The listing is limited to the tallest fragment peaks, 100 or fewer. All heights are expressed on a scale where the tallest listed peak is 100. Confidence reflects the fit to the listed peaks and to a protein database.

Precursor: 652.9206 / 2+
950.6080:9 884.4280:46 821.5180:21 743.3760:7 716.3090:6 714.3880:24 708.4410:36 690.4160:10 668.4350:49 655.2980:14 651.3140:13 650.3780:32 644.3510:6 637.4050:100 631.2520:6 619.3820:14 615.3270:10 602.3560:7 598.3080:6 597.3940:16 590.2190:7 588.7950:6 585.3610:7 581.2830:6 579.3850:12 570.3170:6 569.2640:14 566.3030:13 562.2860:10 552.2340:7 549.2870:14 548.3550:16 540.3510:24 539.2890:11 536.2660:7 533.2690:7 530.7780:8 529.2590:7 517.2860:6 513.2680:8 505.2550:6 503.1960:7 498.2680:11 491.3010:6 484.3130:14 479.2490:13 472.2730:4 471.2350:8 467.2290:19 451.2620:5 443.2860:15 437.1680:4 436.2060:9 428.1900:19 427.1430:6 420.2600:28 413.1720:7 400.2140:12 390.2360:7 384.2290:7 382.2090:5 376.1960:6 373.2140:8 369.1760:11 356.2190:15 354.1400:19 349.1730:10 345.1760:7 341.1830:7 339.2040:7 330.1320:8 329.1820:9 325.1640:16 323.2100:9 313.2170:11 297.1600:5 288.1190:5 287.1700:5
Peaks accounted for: int(PPK) (323.2100) | b3 (356.2190) | int(PPPK) (420.2600) | b4 (484.3130) | y5 (540.3510) | int(PPPKK) (548.3550) | b5-H2O (579.3850) | b5 (597.3940) | y6 (637.4050) | b6 (668.4350) | y7 (708.4410) | y8 (821.5180)
Interpretation: EIIKLAPPPKKA (prob. 90%)
Monoisotopic mass: 1303.8228 Da
Mass error: +3.0 ppm
Bond coverage: 5 of 11
Source protein: Astrocytic phosphoprotein PEA-15 (Cadr_000024562, A0A5N4CP08)
Organism: Camelus dromedarius
Order not fixed by the main ion series: E1-I3, P8-A12

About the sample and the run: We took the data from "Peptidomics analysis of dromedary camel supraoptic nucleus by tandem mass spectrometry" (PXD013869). Species sampled: Camelus dromedarius. Sample details: run type: fraction series; material: supraoptic nucleus; setting: winter; extract: aqueous 2,5-dihydroxybenzoic acid extract, C18 HPLC fraction. No protease was added before measurement. The peptides were measured on impact HD.